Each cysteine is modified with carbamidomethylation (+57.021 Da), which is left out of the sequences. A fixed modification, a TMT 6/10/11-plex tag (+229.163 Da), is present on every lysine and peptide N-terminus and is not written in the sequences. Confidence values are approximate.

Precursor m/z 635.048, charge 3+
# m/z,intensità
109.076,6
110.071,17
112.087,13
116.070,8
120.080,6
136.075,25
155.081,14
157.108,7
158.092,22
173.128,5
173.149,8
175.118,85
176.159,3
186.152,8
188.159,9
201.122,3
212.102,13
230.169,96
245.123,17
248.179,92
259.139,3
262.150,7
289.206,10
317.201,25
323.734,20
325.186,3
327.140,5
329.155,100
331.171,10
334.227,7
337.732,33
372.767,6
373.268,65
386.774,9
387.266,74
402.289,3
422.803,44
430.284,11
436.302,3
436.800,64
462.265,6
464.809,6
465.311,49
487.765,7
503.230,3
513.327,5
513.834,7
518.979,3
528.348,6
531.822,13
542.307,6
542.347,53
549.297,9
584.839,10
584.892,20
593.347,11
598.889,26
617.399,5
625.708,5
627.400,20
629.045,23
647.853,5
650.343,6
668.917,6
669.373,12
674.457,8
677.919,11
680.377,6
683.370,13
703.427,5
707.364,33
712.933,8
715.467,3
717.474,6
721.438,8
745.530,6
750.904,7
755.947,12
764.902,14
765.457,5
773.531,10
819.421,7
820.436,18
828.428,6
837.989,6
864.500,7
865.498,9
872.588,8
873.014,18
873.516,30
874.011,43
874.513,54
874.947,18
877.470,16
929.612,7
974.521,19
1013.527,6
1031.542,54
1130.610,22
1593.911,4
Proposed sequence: SKVVGPGLGTSSISR (firm, 99%)
Modifications: only the fixed ones; Formula: C77[13C]8H149N21[15N]2O25; Share of listed intensity explained: 52%; Bond coverage: 13 of 14; From protein: Epithelial-stromal interaction protein 1 (Epsti1, Q8VDI1); Taxon: Mus musculus; Precursor neutral mass: 1902.122 Da; Stretches of unproven order: S12-I13
Marked peaks: 112.09 imm R-NH3 | 155.08 int(GP) | 157.11 y1-H2O | 158.09 y1-NH3 | 173.13 int(SI-CO) | 175.12 y1 | 201.12 int(SI) | 212.10 int(GPG) | 230.17 intact tag | 245.12 y2-NH3 | 262.15 y2 | 289.21 a1 | 317.20 b1 | 325.19 int(GPGL) | 337.73 b2++ | 387.27 b3++ | 436.80 b4++ | 462.27 y4 | 465.31 b5++ | 487.77 y10++ | 513.83 b6++ | 542.35 b7++ | 549.30 y5 | 598.89 b8++ | 627.40 b9++ | 629.05 prec-H2O+++ | 650.34 y6 | 668.92 b10-H2O++ | 674.46 b2 | 677.92 b10++ | 707.36 y7 | 721.44 b11++ | 745.53 a3 | 755.95 b12-H2O++ | 773.53 b3 | 872.59 b4 | 877.47 y9 | 929.61 b5 | 974.52 y10 | 1013.53 y11-H2O | 1031.54 y11 | 1130.61 y12

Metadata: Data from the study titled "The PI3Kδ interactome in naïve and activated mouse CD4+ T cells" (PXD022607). The sample is from Mus musculus. The sample: material: CD4+ T cell blasts; extract: streptavidin affinity purification; mixed: p110δ-AviTag vs control pull-down, unstimulated vs TCR-stimulated. Proteolysis: trypsin. Note that the data were acquired on Q Exactive Plus with HCD fragmentation.